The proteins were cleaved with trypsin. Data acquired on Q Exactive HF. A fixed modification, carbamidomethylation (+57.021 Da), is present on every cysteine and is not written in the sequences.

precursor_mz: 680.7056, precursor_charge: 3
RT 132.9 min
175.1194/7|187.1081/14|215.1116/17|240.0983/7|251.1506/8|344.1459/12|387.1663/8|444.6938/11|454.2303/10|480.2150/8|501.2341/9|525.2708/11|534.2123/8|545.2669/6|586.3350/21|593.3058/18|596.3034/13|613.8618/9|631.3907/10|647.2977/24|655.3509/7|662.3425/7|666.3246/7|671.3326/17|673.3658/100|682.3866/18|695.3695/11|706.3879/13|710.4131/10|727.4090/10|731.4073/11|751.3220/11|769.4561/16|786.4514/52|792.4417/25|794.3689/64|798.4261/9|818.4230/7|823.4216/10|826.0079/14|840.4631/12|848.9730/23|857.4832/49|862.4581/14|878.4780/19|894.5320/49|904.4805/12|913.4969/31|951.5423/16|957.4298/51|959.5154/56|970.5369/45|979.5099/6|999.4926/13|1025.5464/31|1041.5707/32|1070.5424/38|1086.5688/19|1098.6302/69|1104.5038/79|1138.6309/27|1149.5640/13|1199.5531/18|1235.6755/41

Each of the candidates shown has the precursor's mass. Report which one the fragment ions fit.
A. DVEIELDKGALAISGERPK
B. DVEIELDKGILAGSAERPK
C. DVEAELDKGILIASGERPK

A, that is, DVEIELDKGALAISGERPK. b and y ions that find a matching peak: 12 for A, 7 for B and 7 for C.

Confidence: very high, 99%
Peaks accounted for:
m/z 586.3350: y(5)
m/z 673.3658: y(6)
m/z 786.4514: y(7)
m/z 857.4832: y(8)
m/z 1098.6302: y(11)
m/z 613.8618: y(12)^2+
m/z 792.4417: y(15)^2+
m/z 848.9730: y(16)^2+
m/z 913.4969: y(17)^2+
m/z 344.1459: b(3)
m/z 999.4926: b(9)
m/z 1070.5424: b(10)
m/z 655.3509: y(6)-H2O
m/z 840.4631: y(8)-NH3
m/z 187.1081: a(2)
Likely interfering peptide: EQFYFLDEDR [z=2] - y(1) 175.1194, y(4) 534.2123, y(5) 647.2977, y(6) 794.3689, y(7) 957.4298, y(8) 1104.5038